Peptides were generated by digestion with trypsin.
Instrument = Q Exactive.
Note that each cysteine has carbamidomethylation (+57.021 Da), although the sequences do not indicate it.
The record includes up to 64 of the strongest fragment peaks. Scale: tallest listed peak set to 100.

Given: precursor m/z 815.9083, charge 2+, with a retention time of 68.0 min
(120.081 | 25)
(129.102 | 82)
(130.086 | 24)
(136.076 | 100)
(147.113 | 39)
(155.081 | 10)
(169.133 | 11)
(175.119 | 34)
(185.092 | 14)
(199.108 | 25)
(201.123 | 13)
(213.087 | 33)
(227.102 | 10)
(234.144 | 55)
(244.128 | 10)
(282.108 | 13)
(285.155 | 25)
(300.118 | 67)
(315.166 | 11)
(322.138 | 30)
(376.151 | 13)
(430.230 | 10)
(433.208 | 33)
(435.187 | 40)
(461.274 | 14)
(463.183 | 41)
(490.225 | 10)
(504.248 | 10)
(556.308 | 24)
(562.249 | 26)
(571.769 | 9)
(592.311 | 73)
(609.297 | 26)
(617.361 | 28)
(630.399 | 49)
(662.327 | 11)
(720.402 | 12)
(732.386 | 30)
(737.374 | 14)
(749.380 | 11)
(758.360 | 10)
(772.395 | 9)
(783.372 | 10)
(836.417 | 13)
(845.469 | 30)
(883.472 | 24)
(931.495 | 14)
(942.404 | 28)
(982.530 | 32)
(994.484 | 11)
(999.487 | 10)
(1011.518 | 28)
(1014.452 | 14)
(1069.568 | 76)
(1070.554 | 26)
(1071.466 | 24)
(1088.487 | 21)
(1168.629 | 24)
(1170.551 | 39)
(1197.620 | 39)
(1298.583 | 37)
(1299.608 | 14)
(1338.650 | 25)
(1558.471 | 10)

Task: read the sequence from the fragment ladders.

The uncharged mass of the precursor at m/z 815.9083 (2+) is 1629.802 Da.

y ladder, read from the C-terminal end, beginning with water plus a proton (19.018):
y1 147.113: +128.095 = K
y2 234.144: +87.031 = S
y4 461.274: +227.130 = a gap, perhaps A + R, or L/I + N, or Q + V
y(n) 617.361: +156.087 = a gap, perhaps R, or G + V
y(n) 732.386: +115.025 = a mass that would fit D
y(n) 845.469: +113.083 = L/I
y(n) 982.530: +137.061 = H
y(n) 1069.568: +87.038 = S
y(n) 1168.629: +99.061 = V
Interval from the last y ion to the full peptide (MH+): 462.18 = residues left unassigned

Reading the b ions from the N-terminus, with a proton (1.007) as the start:
b2 185.092: +184.085 = a gap, perhaps P + S
b3 300.118: +115.026 = D
b4 463.183: +163.065 = Y
b5 562.249: +99.066 = V
b(n) 1014.452: +452.203 = residues left unassigned
b(n) 1071.466: +57.014 = G
b(n) 1170.551: +99.085 = V

What the steps support is <184.085>DYVSHL<115.025>GV<227.130>SK; they leave the rest open. Each L may be isoleucine.

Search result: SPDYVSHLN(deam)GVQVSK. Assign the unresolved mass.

- SP: calculated 184.085, observed 184.085
- N(deam): calculated 115.027, observed 115.025
- QV: calculated 227.127, observed 227.130
Whole peptide: calculated 1629.800 Da, measured 1629.802.

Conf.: confident
Identified fragments:
* 147.11 = y(1)
* 234.14 = y(2)
* 461.27 = y(4)
* 617.36 = y(6)
* 732.39 = y(7)
* 845.47 = y(8)
* 982.53 = y(9)
* 1069.57 = y(10)
* 1168.63 = y(11)
* 772.40 = y(14)++
* 185.09 = b(2)
* 300.12 = b(3)
* 463.18 = b(4)
* 562.25 = b(5)
* 1014.45 = b(9)
* 1071.47 = b(10)
* 1170.55 = b(11)
* 129.10 = y(1)-H2O
* 130.09 = y(1)-NH3
* 282.11 = b(3)-H2O
* 435.19 = a(4)
* 213.09 = int PD
* 285.16 = int GVQ
* 315.17 = int QVS
* 376.15 = int PDY
* 136.08 = immonium Y